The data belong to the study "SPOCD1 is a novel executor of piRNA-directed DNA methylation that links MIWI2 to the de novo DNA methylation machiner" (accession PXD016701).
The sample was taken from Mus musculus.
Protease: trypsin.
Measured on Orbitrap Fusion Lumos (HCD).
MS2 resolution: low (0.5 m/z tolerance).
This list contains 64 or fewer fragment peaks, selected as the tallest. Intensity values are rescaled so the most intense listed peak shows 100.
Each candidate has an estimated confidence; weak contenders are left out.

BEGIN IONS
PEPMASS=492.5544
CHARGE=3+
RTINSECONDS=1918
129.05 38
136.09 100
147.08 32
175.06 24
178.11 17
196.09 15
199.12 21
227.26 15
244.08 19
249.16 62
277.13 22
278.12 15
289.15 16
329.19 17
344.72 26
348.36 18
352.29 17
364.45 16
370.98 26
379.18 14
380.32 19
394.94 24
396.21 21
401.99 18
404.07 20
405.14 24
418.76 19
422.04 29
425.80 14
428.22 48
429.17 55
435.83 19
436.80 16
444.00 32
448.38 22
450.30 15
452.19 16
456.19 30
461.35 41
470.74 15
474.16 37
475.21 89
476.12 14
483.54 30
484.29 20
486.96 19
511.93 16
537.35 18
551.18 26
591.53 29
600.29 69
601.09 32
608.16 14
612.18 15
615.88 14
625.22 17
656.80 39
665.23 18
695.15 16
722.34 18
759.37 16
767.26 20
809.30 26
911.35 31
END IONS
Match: YLC(cam)QGSSEEM(ox)KK (0.99)
PTMs: carbamidomethylation on C3 and oxidation on M10
Monoisotopic mass: 1474.6432 Da
Error: -1.2 ppm
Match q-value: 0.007
From protein: Cullin-7 (Cul7, Q8VE73)
Position in protein: 805-816
Protein's organism: Mus musculus
Fragment ions: 129.05: y1-18, 136.09: imm. Y, 147.08: y1, 249.16: a2, 277.13: b2, 405.14: y3-17, 422.04: y3, 456.19: y8^2+, 551.18: y4, 600.29: y10^2+, 656.80: y11^2+, 665.23: b11^2+, 767.26: y6, 911.35: y8